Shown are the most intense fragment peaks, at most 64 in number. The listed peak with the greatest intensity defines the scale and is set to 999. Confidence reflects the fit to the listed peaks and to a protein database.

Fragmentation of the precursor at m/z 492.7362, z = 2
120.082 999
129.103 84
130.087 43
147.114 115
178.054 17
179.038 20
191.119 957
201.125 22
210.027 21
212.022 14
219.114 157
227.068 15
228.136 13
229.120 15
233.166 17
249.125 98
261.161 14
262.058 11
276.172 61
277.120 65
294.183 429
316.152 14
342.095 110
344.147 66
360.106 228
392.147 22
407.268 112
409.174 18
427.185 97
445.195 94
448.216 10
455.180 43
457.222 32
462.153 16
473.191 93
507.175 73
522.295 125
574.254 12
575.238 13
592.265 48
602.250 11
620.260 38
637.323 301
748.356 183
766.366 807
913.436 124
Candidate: AFEDDIFK
How sure: 99%
Not ruled out: none
Formula: C46H65N9O15; Bonds covered: 7 of 7; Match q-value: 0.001; Source protein: Glutamate synthase (NADPH) large chain (KsCSTR_24380, Q1Q3W5); Precursor neutral mass: 983.458 Da; Order taken from the database: none
Interpreted peaks: Imm-F 120.08, y1-H2O 129.10, y1-NH3 130.09, y1 147.11, a2 191.12, int DI-CO 201.13, b2 219.11, int DI 229.12, int IF-CO 233.17, int FE-CO 249.13, int IF 261.16, y2-H2O 276.17, int FE 277.12, y2 294.18, int EDD-H2O 342.10, int DDI 344.15, int EDD 360.11, int FED 392.15, y3 407.27, y7-H2O^2+ 448.22, y7^2+ 457.22, int EDDI 473.19, int FEDD 507.18, y4 522.30, y5 637.32, y6-H2O 748.36, y6 766.37, y7 913.44

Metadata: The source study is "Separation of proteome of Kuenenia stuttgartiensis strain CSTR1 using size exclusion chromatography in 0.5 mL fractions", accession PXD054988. The analysed material came from Candidatus Kuenenia stuttgartensis. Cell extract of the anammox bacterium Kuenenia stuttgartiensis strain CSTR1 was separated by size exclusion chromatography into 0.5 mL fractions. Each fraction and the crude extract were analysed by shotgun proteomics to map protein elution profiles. Sample conditions: run type: fraction series; strain: CSTR1; material: cell extract; extract: size exclusion fraction F3 (0.5 mL); fraction: F3. The protease here was trypsin. Tandem mass spectra were obtained on Orbitrap Fusion by means of HCD fragmentation.